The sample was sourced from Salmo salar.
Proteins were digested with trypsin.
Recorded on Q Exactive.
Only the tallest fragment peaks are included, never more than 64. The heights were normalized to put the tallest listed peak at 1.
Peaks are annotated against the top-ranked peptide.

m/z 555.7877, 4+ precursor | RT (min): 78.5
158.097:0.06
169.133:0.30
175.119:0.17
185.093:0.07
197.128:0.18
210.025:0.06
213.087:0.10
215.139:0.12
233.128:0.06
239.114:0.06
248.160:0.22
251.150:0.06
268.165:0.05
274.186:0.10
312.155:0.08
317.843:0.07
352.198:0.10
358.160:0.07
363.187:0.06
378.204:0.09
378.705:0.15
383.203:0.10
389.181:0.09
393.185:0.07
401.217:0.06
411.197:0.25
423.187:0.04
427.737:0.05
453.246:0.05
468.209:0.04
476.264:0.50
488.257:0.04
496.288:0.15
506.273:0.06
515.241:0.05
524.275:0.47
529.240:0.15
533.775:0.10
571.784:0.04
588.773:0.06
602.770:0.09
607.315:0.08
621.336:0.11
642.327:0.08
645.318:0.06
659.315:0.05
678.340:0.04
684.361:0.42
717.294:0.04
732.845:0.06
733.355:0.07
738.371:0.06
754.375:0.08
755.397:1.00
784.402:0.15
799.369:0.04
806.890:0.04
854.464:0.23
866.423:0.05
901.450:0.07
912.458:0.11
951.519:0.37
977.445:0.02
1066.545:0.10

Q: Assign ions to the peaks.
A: 175.119: y1; 274.186: y2; 684.361: y5; 755.397: y6; 378.204: y6++; 854.464: y7; 427.737: y7++; 951.519: y8; 476.264: y8++; 317.843: y8+++; 1066.545: y9; 533.775: y9++; 411.197: b4; 524.275: b5; 621.336: b6; 784.402: b7; 912.458: b8; 738.371: y6-NH3; 393.185: b4-H2O; 506.273: b5-H2O; 383.203: a4; 496.288: a5; 169.133: internal PV-CO; 185.093: internal DP-CO; 197.128: internal PV; 213.087: internal DP; 239.114: internal TH; 251.150: internal HI; 268.165: internal PVA; 312.155: internal DPV; 352.198: internal THI; 358.160: internal LED; 389.181: internal PYQ; 453.246: internal TTHI; 678.340: internal PVAC[Carbamidomethyl]LH

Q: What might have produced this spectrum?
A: ATTHIPYQLEDPVAC[Carbamidomethyl]LHVR
ID confidence: 99%

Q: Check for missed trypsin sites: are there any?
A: None.

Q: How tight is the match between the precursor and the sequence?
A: The theoretical m/z is 555.7862, which gives an error of +2.7 ppm.